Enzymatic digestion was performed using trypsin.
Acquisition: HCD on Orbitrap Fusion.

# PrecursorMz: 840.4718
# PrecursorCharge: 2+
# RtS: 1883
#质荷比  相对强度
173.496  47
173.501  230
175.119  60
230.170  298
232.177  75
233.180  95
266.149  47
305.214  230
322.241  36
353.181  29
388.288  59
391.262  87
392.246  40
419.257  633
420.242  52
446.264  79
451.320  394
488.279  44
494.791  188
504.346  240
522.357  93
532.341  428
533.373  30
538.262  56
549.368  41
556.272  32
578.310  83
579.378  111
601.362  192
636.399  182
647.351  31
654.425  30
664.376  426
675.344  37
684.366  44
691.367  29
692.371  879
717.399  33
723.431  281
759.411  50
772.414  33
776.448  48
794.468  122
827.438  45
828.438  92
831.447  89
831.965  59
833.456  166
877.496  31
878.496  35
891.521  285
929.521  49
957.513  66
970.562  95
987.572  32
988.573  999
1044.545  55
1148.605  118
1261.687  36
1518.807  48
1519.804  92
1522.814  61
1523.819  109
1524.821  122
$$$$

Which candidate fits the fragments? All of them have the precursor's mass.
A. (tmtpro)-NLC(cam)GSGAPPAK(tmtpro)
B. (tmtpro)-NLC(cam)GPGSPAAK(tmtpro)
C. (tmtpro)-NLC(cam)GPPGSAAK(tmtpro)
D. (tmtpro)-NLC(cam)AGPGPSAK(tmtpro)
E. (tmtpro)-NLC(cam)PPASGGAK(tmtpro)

Candidate E.

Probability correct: 99%
What each peak is: 451.320 -> y_1+; 522.357 -> y_2+; 579.378 -> y_3+; 636.399 -> y_4+; 723.431 -> y_5+; 794.468 -> y_6+; 891.521 -> y_7+; 446.264 -> y_7++; 988.573 -> y_8+; 494.791 -> y_8++; 1148.605 -> y_9+; 1261.687 -> y_10+; 419.257 -> b_1+; 532.341 -> b_2+; 692.371 -> b_3+; 957.513 -> b_6+; 1044.545 -> b_7+; 970.562 -> y_8-H2O+; 675.344 -> b_3-NH3+; 391.262 -> a_1+; 504.346 -> a_2+; 664.376 -> a_3+; 929.521 -> a_6+; 831.965 -> precursor-NH3++; 266.149 -> internal-PPA; 353.181 -> internal-PPAS; 305.214 -> tag ion